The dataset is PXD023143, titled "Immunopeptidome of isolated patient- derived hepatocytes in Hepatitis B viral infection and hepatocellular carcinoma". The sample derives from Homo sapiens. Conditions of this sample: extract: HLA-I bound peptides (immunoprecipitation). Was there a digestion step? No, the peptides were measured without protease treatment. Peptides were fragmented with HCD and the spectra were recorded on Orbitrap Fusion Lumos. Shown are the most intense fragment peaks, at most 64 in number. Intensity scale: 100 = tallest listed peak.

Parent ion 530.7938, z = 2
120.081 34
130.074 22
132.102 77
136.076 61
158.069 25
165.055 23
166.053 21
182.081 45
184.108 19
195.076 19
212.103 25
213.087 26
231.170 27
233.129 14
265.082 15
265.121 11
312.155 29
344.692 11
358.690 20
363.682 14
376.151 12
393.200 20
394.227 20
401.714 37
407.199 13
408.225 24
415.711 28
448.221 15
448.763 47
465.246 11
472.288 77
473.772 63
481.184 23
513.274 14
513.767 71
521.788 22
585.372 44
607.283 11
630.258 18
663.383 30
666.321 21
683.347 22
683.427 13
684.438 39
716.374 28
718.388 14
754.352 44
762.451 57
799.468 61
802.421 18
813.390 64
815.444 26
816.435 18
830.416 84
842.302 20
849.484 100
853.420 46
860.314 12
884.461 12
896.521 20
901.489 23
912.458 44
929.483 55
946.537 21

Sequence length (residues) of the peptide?
It contains 9 residues.

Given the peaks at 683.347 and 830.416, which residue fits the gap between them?
gap=147.069; residue=phenylalanine (F); residue mass=147.068

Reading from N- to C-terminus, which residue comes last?
Leucine or isoleucine, written L/I.

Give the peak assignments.
y1+ +L 132.102, y2+ +V 231.170, y5+ +REF 663.383, y6+ +V 762.451, y7+ +S 849.484, y8+ +P 946.537, y8++ 473.772, b2+ +NP 212.103, b6+ 683.347, b7+ +F 830.416, b7++ 415.711, b8+ +V 929.483, b8++ 465.246, b2-NH3+ 195.076, b6-NH3+ 666.321, b7-NH3+ 813.390, b7-NH3++ 407.199, b8-NH3+ 912.458, a2+ 184.108, a7+ 802.421, a8+ 901.489, p-H2O++ 521.788, internal PSVREF 716.374, imm F 120.081

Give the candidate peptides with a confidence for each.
{"NPSVREFVL": "near certain"}
Further peaks fit a co-eluting peptide: YPDVLPSRL/2 at m/z 530.30, with b3+ 376.151, y4+ 472.288, y5+ 585.372, y6+ 684.438, y7+ 799.468, y8+ 896.521